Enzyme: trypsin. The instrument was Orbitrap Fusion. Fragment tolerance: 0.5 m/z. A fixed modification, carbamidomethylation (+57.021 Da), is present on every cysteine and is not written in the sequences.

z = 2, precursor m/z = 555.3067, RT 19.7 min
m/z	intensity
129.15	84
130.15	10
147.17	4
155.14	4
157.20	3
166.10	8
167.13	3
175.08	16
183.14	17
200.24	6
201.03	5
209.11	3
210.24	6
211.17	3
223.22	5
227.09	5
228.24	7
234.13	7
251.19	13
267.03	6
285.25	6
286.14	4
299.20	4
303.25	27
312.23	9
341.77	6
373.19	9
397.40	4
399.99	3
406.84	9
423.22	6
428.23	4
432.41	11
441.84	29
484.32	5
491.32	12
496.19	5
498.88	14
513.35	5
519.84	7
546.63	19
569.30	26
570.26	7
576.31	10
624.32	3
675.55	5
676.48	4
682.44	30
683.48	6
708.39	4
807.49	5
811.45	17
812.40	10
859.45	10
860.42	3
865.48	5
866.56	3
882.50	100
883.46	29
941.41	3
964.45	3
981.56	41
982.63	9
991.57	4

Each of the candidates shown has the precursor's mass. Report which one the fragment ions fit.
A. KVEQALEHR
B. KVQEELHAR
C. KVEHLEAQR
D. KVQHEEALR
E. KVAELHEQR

Chosen: E (KVAELHEQR).

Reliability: high, 99%
Peaks accounted for: 157.20 y1-18; 175.08 y1; 200.24 a2; 210.24 b2-18; 228.24 b2; 299.20 b3; 303.25 y2; 341.77 y5^2; 428.23 b4; 432.41 y3; 441.84 y7^2; 491.32 y8^2; 513.35 a5; 546.63 parent-18^2; 569.30 y4; 570.26 y4 iso1; 682.44 y5; 683.48 y5 iso1; 807.49 b7; 811.45 y6; 812.40 y6 iso1; 865.48 y7-17; 882.50 y7; 883.46 y7 iso1; 964.45 y8-17; 981.56 y8; 982.63 y8 iso1